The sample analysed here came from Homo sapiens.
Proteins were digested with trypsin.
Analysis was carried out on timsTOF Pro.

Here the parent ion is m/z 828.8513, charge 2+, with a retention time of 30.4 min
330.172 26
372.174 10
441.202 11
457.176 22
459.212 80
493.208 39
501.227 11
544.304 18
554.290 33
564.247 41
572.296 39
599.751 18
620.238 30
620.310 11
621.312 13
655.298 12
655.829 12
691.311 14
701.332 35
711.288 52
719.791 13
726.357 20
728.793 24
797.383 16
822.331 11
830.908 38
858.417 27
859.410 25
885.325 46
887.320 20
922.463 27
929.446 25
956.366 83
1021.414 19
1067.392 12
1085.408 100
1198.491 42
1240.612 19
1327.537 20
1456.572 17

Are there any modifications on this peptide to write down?
Yes, as follows: propionamide on C8, oxidation on M9 and propionamide on C12.

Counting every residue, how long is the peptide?
Residues: 14.

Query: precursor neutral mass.
Neutral mass: 1655.688 Da; formula: (m/z − 1.00728) × 2.

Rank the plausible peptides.
TVEEIEAC[Propionamide]M[Oxidation]AGC[Propionamide]DK
P(correct): 99%
Also possible: none close

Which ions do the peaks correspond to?
330.172 b3; 441.202 b4-H2O; 459.212 b4; 493.208 y4; 554.290 b5-H2O; 564.247 y5; 572.296 b5; 599.751 y10++; 701.332 b6; 711.288 y6; 719.791 y12-H2O++; 728.793 y12++; 885.325 y7; 956.366 y8; 1021.414 y9-CH4SO; 1067.392 y9-H2O; 1085.408 y9; 1198.491 y10; 1327.537 y11; 1456.572 y12

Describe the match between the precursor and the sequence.
That is an error of +2.4 ppm, since the calculated m/z is 828.8493.

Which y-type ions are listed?
y4, y5, y6, y7, y8, y9, y10, y11 and y12.

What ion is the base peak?
m/z 1085.408 is labelled y9, which refers to the last 9 residues (EACMAGCDK), charge 1+.

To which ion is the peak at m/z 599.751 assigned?
The peak at m/z 599.751 comes from y10++, that is, the last 10 residues (IEACMAGCDK), charge 2+.